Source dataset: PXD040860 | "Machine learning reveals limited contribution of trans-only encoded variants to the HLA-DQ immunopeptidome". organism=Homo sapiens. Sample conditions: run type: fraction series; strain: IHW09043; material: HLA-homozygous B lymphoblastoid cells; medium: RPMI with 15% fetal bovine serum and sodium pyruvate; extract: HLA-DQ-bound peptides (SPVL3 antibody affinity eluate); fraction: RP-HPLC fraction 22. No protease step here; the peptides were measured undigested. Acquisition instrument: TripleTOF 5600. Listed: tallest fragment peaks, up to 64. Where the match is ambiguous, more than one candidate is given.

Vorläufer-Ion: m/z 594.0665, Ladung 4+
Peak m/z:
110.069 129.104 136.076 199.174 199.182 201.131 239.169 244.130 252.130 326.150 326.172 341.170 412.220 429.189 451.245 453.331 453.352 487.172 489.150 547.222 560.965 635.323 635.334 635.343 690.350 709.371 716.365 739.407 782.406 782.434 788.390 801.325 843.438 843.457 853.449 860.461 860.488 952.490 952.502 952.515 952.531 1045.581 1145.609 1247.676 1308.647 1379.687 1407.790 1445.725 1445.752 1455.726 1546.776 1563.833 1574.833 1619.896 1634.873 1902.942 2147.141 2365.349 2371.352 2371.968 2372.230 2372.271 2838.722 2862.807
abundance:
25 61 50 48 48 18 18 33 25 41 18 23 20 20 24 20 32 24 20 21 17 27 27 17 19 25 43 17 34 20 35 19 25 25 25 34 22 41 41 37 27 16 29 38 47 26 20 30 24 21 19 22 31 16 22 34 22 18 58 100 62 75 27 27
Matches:
1. IINEPTAAAIAYGLDKREGEKN: 90%
Calculated mass: 2372.2336 Da
Error: +1.4 ppm
Intensity explained: 30%
Bond coverage: 9 of 21
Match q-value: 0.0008
Observed mass: 2372.237 Da
Residues the ladder does not order: N3-E4, P5-T6, A9-I10, G13-D15, K16-N22
Assigned peaks: imm(Y) (136.076), a2 (199.182), y2-NH3 (244.130), internal PTAAA (412.220), y18 3+ (635.334), y12 2+ (690.350), y20 3+ (716.365), b7 (739.407), y14 2+ (782.406), y7-NH3 (843.438), y16 2+ (853.449), y7 (860.461), y18 2+ (952.502), y10 (1145.609), y11 (1308.647), y12 (1379.687), y14-NH3 (1546.776), y14 (1563.833), y15 (1634.873)